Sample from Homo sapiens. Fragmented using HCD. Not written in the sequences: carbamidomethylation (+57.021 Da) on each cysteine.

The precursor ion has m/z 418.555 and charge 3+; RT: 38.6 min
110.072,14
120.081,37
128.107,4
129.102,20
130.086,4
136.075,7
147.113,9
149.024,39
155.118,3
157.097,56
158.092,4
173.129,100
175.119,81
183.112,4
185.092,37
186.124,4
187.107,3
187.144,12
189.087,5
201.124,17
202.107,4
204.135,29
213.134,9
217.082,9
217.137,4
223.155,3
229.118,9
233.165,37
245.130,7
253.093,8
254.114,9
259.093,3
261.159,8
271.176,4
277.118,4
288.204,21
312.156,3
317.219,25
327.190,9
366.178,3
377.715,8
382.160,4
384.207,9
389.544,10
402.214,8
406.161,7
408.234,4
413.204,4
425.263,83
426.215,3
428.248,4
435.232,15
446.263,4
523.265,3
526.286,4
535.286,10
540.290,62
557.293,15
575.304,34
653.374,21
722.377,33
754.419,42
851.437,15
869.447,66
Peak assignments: y1 +R (175.119), y2 +I (288.204), y3 +H (425.263), y3++ (213.134), y4 +D (540.290), y5 +L (653.374), y5++ (327.190), y6 +T (754.419), y6++ (377.715), y7 +D (869.447), y7++ (435.232), y9++ +SI (535.286), y10+++ +P (389.544), b2 +SP (185.092), y1-NH3 (158.092), y2-NH3 (271.176), y3-NH3 (408.234), y4-NH3 (523.265), y7-H2O (851.437), y9-H2O++ (526.286), y10-NH3++ (575.304), b3-H2O (254.114), a2 (157.097), int SI-CO (173.129), int SI-H2O (183.112), int DT-CO (189.087), int SI (201.124), int DT (217.082), int ID (229.118), int DH (253.093), int LDH (366.178), int PSID (413.204), immonium H (110.072)
Best hit: SPSIDTLDHIR (prob. 0.99)
Elemental formula: C53H88N16O19
Intensity explained: 68%
Bonds covered: 9 of 10
Measured neutral mass: 1252.643 Da